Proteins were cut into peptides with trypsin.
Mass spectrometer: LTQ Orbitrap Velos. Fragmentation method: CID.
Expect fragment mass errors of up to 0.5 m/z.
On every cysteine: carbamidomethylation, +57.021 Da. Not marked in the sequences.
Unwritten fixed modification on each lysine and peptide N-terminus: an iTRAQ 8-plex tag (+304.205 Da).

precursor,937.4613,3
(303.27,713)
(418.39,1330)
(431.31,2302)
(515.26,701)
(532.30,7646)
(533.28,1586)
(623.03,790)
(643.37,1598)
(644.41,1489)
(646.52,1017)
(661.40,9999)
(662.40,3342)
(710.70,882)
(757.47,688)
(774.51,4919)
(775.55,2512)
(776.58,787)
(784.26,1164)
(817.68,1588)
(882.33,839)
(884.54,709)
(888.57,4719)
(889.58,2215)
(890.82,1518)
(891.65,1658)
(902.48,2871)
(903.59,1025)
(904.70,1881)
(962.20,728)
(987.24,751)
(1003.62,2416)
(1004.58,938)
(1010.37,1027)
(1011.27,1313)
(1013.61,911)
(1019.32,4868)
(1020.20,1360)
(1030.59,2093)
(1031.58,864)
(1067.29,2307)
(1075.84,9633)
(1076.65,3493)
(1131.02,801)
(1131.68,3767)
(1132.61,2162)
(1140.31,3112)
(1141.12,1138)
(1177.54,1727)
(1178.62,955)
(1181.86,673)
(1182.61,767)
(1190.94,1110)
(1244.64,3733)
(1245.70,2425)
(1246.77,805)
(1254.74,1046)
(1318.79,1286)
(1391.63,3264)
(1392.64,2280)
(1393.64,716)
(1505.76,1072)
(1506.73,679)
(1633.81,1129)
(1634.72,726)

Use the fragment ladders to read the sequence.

Precursor m/z 937.4613 at 3+ works out to 2809.362 Da neutral mass.

y ladder as read from the C-terminus, with water plus a proton (19.018) as the base:
y2 303.27: +284.25 = a mass that would fit F + H, or H + M(+15.99), or Q + R
y3 431.31: +128.04 = Q
y4 532.30: +100.99 = T
y5 661.40: +129.10 = E
y6 774.51: +113.11 = L/I
y7 902.48: +127.97 = Q
y8 1030.59: +128.11 = Q
y9 1177.54: +146.95 = a gap consistent with F, or M(+15.99)
Subtracting the last y ion from MH+: 1632.83 = a stretch of undetermined residues

In the b series, reading runs from the N-terminus and begins at a proton (1.007):
b1 418.39: +417.38 = L/I with the terminal +304.21
b3 646.52: +228.13 = a mass that would fit D + L/I, or E + V, or M + P, or N + N
b5 888.57: +242.05 = a mass that would fit E + L/I, or N + Q
b6 1003.62: +115.05 = D
b7 1131.68: +128.06 = Q
b8 1244.64: +112.96 = L/I
b9 1391.63: +146.99 = a gap consistent with F, or M(+15.99)
b10 1505.76: +114.13 = N
b11 1633.81: +128.05 = Q

These singly charged ions give only part of the sequence: L<228.13><242.05>DQL<146.99>NQ<146.95>QQLETQ<284.25>. Each L may be isoleucine.

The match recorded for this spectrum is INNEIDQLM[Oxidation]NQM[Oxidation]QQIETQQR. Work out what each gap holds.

NN weighs 228.086, for the gap of 228.13.
EI weighs 242.127, for the gap of 242.05.
M[Oxidation] weighs 147.035, for the gap of 146.99.
M[Oxidation] weighs 147.035, for the gap of 146.95.
QR weighs 284.160, for the gap of 284.25.
Whole peptide: calculated 2809.364 Da, measured 2809.362.

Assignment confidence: 99%
What each peak is:
y2	303.27
y3	431.31
y4	532.30
y5	661.40
y6	774.51
y7	902.48
y8	1030.59
y9	1177.54
y11²⁺	710.70
y12²⁺	784.26
y14²⁺	904.70
y15²⁺	962.20
b1	418.39
b3	646.52
b5	888.57
b6	1003.62
b7	1131.68
b8	1244.64
b8²⁺	623.03
b9	1391.63
b10	1505.76
b11	1633.81
b11²⁺	817.68
b14²⁺	1019.32
b15²⁺	1075.84
b17²⁺	1190.94
b18²⁺	1254.74
b19²⁺	1318.79
y5-H2O	643.37
y7-H2O	884.54
y8-NH3	1013.61
b17-H2O²⁺	1181.86
b16-H2O²⁺ or y18-H2O²⁺	1131.02
y18²⁺ or b16²⁺	1140.31
y4 isotope	533.28
y5 isotope	662.40
b5 isotope	889.58
y7 isotope	903.59
b6 isotope	1004.58
y8 isotope	1031.58
b7 isotope	1132.61
y9 isotope	1178.62
b8 isotope	1245.70
b9 isotope	1392.64
b10 isotope	1506.73
b11 isotope	1634.72